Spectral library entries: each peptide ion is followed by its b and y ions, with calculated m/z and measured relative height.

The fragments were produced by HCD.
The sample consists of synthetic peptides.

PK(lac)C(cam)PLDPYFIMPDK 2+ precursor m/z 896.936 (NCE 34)
298.176: 1.00 [b2],
359.193: 0.88 [y3],
1010.502: 0.53 [y8],
490.233: 0.41 [y4],
1335.665: 0.34 [y11],
147.113: 0.27 [y1],
262.140: 0.17 [y2],
603.317: 0.13 [y5],
750.385: 0.10 [y6],
668.336: 0.10 [y11^2],
1125.529: 0.09 [y9],
1238.613: 0.05 [y10],
880.423: 0.03 [b7]

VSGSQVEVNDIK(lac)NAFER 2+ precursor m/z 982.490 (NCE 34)
175.119: 1.00 [y1],
1178.580: 0.68 [y9],
1406.691: 0.68 [y11],
459.220: 0.63 [b5],
1277.648: 0.49 [y10],
949.510: 0.29 [y7],
836.426: 0.27 [y6],
636.310: 0.26 [y5],
1505.759: 0.22 [y12],
451.230: 0.20 [y3],
187.108: 0.11 [b2],
687.331: 0.11 [b7]

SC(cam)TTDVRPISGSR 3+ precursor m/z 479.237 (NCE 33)
436.259: 1.00 [y8^2],
594.820: 0.76 [y11^2],
544.296: 0.24 [y10^2],
616.341: 0.21 [y6],
493.773: 0.14 [y9^2],
248.070: 0.11 [b2],
175.119: 0.07 [y1],
674.836: 0.06 [y12^2],
386.725: 0.04 [y7^2],
406.204: 0.04 [y4],
319.172: 0.01 [y3],
308.674: 0.01 [y6^2],
349.118: 0.01 [b3],
519.289: 0.01 [y5],
587.780: 0.01 [b11^2]

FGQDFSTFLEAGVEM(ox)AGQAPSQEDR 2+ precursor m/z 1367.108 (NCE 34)
731.332: 1.00 [y6],
175.119: 0.51 [y1],
802.369: 0.43 [y7],
448.183: 0.33 [b4],
987.449: 0.32 [y9],
1058.486: 0.25 [y10],
1561.691: 0.15 [y15],
930.399: 0.15 [b8],
930.428: 0.15 [y8],
1490.654: 0.14 [y14],
290.146: 0.13 [y2],
595.251: 0.10 [b5],
1334.564: 0.09 [y12],
682.283: 0.08 [b6],
1690.734: 0.08 [y16],
634.279: 0.08 [y5],
547.247: 0.07 [y4],
333.156: 0.06 [b3]

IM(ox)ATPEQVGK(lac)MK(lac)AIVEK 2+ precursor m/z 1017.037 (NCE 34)
261.127: 1.00 [b2],
1147.639: 0.98 [y9],
332.164: 0.84 [b3],
147.113: 0.79 [y1],
1600.861: 0.75 [y13],
659.307: 0.49 [b6],
433.212: 0.38 [b4],
890.502: 0.36 [y7],
276.155: 0.29 [y2],
559.345: 0.27 [y5],
375.224: 0.27 [y3]

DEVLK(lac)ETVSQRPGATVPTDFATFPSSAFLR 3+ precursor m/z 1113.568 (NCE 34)
245.077: 1.00 [b2],
1556.774: 0.77 [y14],
344.145: 0.75 [b3],
777.425: 0.69 [y7],
1243.647: 0.54 [y11],
1025.542: 0.41 [y9],
1341.680: 0.40 [y25^2],
175.119: 0.39 [y1],
1177.100: 0.35 [y22^2],
924.494: 0.34 [y8],
1277.158: 0.32 [y24^2],
1096.579: 0.29 [y10],
1441.738: 0.28 [y26^2],
1069.555: 0.22 [y20^2],
1358.674: 0.22 [y12],
1226.635: 0.21 [y23^2],
1357.696: 0.18 [b11],
457.229: 0.14 [b4],
1782.923: 0.14 [b16],
1133.584: 0.09 [y21^2],
1459.722: 0.09 [y13],
657.345: 0.08 [b5],
1982.002: 0.07 [y19],
506.309: 0.07 [y4],
288.203: 0.07 [y2],
786.388: 0.05 [b6]

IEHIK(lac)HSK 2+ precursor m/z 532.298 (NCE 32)
411.235: 1.00 [y6^2],
684.404: 0.79 [y5],
234.145: 0.67 [y2],
147.113: 0.65 [y1],
371.204: 0.46 [y3],
475.756: 0.42 [y7^2],
821.463: 0.42 [y6],
380.193: 0.35 [b3],
693.393: 0.32 [b5],
415.730: 0.30 [b6^2],
243.134: 0.22 [b2],
571.320: 0.20 [y4],
459.246: 0.17 [b7^2],
950.505: 0.10 [y7]

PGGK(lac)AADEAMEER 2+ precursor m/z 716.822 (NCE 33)
175.119: 1.00 [y1],
1021.425: 0.59 [y9],
950.388: 0.43 [y8],
1335.584: 0.38 [y12],
412.219: 0.29 [b4],
764.324: 0.27 [y6],
879.351: 0.22 [y7],
554.293: 0.20 [b6],
1278.563: 0.18 [y11],
212.103: 0.17 [b3],
635.282: 0.14 [y5],
155.081: 0.13 [b2],
304.162: 0.13 [y2],
483.256: 0.10 [b5],
1221.542: 0.07 [y10]

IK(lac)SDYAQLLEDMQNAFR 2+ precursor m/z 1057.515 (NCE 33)
1123.520: 1.00 [y9],
1236.604: 0.78 [y10],
766.366: 0.66 [y6],
1010.436: 0.66 [y8],
1435.700: 0.61 [y12],
314.207: 0.54 [b2],
1800.822: 0.53 [y15],
1364.663: 0.52 [y11],
881.393: 0.43 [y7],
1598.763: 0.26 [y13],
175.119: 0.19 [y1],
401.239: 0.17 [b3],
1713.790: 0.16 [y14],
516.266: 0.15 [b4],
507.267: 0.15 [y4],
635.326: 0.13 [y5],
322.187: 0.11 [y2],
1348.663: 0.10 [b11],
393.224: 0.10 [y3],
878.425: 0.09 [b7],
750.367: 0.07 [b6],
991.509: 0.06 [b8],
679.330: 0.05 [b5],
861.406: 0.03 [b14^2],
1104.594: 0.02 [b9]

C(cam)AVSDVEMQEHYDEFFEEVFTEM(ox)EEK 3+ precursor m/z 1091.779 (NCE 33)
929.392: 1.00 [y7],
782.324: 0.68 [y6],
1028.460: 0.53 [y8],
552.233: 0.45 [y4],
147.113: 0.44 [y1],
1286.546: 0.35 [y10],
681.276: 0.29 [y5],
276.155: 0.28 [y2],
1157.503: 0.26 [y9],
405.198: 0.17 [y3]

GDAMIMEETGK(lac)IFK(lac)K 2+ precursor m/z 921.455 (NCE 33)
244.093: 1.00 [b3],
1354.692: 0.60 [y10],
494.297: 0.53 [y3],
147.113: 0.47 [y1],
347.229: 0.35 [y2],
1223.652: 0.30 [y9],
375.133: 0.29 [b4],
864.519: 0.29 [y6],
1467.776: 0.24 [y11],
965.567: 0.21 [y7],
488.217: 0.17 [b5],
607.381: 0.14 [y4],
807.497: 0.13 [y5],
173.056: 0.06 [b2]

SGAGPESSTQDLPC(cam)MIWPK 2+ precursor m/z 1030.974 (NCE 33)
1044.537: 1.00 [y8],
673.279: 0.14 [b8],
586.247: 0.12 [b7],
147.113: 0.05 [y1],
499.215: 0.05 [b6],
216.098: 0.04 [b3],
273.119: 0.03 [b4],
543.329: 0.02 [y4],
145.061: 0.02 [b2]

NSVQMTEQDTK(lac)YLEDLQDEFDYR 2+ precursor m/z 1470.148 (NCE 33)
338.182: 1.00 [y2],
1085.490: 0.38 [y8],
301.151: 0.28 [b3],
1200.517: 0.23 [y9],
729.320: 0.18 [y5],
1329.559: 0.15 [y10]

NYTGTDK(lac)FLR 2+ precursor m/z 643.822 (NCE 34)
1009.531: 1.00 [y8],
908.484: 0.65 [y7],
635.388: 0.25 [y4],
175.119: 0.18 [y1],
278.114: 0.16 [b2],
750.414: 0.13 [y5],
851.462: 0.11 [y6],
435.271: 0.09 [y3],
288.203: 0.06 [y2],
379.161: 0.06 [b3],
1172.595: 0.02 [y9],
426.235: 0.01 [y6^2],
505.269: 0.01 [y8^2],
436.183: 0.01 [b4]